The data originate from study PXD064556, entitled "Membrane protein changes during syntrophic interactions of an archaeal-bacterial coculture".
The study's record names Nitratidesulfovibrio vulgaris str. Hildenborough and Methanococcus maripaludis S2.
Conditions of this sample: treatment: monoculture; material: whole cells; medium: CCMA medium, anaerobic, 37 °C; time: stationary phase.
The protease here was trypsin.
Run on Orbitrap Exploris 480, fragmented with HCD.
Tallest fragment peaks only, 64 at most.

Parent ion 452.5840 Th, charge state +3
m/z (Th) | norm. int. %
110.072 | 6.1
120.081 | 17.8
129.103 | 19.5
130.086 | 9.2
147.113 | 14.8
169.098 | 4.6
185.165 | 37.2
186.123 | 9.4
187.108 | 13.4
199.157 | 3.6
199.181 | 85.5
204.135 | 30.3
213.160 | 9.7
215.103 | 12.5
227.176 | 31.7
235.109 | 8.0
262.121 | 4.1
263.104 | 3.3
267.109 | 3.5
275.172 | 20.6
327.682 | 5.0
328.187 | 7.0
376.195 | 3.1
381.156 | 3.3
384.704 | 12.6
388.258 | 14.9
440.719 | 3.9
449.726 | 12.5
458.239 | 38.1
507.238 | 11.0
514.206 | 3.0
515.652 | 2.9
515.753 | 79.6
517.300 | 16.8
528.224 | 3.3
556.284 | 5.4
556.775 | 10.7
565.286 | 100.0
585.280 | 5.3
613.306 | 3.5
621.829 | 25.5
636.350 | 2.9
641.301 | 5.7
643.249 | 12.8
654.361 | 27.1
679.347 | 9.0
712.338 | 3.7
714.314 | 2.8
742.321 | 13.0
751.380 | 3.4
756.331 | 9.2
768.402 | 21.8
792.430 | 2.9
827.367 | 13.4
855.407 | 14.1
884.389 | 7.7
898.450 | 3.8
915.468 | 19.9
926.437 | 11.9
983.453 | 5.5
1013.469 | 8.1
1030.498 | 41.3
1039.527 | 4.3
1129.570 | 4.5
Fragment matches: y1 at 147.113; y2 at 204.135; y3 at 275.172; y4 at 388.258; y5 at 517.300; y6 at 654.361; y6^2 at 327.682; y7 at 768.402; y7^2 at 384.704; y8 at 915.468; y8^2 at 458.239; y9 at 1030.498; y9^2 at 515.753; y10 at 1129.570; y10^2 at 565.286; y11^2 at 621.829; b2 at 227.176; y1-18 at 129.103; y1-17 at 130.086; y2-18 at 186.123; y2-17 at 187.108; y6-18 at 636.350; y7-17 at 751.380; y7-17^2 at 376.195; y8-17 at 898.450; y8-17^2 at 449.726; y9-17 at 1013.469; y9-17^2 at 507.238; y10-18^2 at 556.284; y10-17^2 at 556.775; a2 at 199.181; internal LV-28 at 185.165; internal LV at 213.160; internal VD at 215.103; internal DF-28 at 235.109; internal FN at 262.121; internal DF at 263.104; internal HE at 267.109; internal LVD at 328.187; internal DFNH at 514.206; internal FNHE at 528.224; H immonium at 110.072; F immonium at 120.081
Proposed peptides:
1. ILVDFNHELAGK | near certain, 99%
Mods: none
Calculated mass: 1354.7245 Da
Bonds covered: 11 of 11
Protein match: peptidylprolyl isomerase (slyD, Q6LZQ2)
Species: Methanococcus maripaludis
Measured neutral mass: 1354.730 Da